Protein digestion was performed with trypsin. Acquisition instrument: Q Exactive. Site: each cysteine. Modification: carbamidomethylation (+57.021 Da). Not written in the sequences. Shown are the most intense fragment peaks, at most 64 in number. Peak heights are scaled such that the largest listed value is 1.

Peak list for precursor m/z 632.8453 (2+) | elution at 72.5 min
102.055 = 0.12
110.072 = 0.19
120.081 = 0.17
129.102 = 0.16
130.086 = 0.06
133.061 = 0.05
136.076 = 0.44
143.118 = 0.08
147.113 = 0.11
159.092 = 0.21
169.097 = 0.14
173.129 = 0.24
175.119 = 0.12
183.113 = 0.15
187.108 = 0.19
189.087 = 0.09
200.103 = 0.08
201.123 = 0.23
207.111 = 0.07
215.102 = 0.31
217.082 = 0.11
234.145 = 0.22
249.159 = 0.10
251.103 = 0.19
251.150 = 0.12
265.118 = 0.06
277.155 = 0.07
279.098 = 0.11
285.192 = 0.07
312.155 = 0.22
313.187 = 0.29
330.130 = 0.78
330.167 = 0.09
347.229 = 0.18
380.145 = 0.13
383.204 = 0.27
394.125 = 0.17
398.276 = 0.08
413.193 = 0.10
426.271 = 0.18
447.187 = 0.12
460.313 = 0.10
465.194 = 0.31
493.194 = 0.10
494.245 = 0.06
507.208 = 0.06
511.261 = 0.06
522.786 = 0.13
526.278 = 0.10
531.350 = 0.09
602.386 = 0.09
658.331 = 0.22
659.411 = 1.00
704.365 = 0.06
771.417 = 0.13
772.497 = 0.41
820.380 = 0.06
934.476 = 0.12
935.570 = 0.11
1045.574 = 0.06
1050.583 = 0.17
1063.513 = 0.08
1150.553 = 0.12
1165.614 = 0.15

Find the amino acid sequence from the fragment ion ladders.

Charge 2+ and m/z 632.8453 put the neutral mass of the precursor at 1263.676 Da.

Starting from water plus a proton (19.018), the y series reads from the C-terminus:
y1 147.113: +128.095 = K
y2 234.145: +87.032 = S
y3 347.229: +113.084 = L/I
y4 460.313: +113.084 = L/I
y5 531.350: +71.037 = A
y6 602.386: +71.036 = A
y7 659.411: +57.025 = G
y8 772.497: +113.086 = L/I
y10 1050.583: +278.086 = a gap (could be D + Y, or M + M(+15.99), in either order)
y11 1165.614: +115.031 = D
From the end of the y ladder to the whole peptide (MH+): 99.07 = V

The b ladder begins at 1.007 (a proton) and is read from the N-terminus:
b2 215.102: +214.095 = a gap (could be D + V, in either order)
b3 330.130: +115.028 = D
b4 493.194: +163.064 = Y

Matched to VDDYIGAALISK, 1263.671 Da calc. Note that the steps do not separate L from I.

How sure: 90%
Fragment matches:
147.113 → y1
234.145 → y2
347.229 → y3
460.313 → y4
531.350 → y5
602.386 → y6
659.411 → y7
772.497 → y8
1050.583 → y10
1165.614 → y11
215.102 → b2
330.130 → b3
493.194 → b4
129.102 → y1-H2O
130.086 → y1-NH3
187.108 → a2
173.129 → IS-CO internal
183.113 → IS-H2O internal
200.103 → GAA internal
201.123 → IS internal
249.159 → YI-CO internal
251.103 → DY-CO internal
277.155 → YI internal
279.098 → DY internal
313.187 → IGAA internal
394.125 → DDY internal
507.208 → DDYI internal
136.076 → immonium Y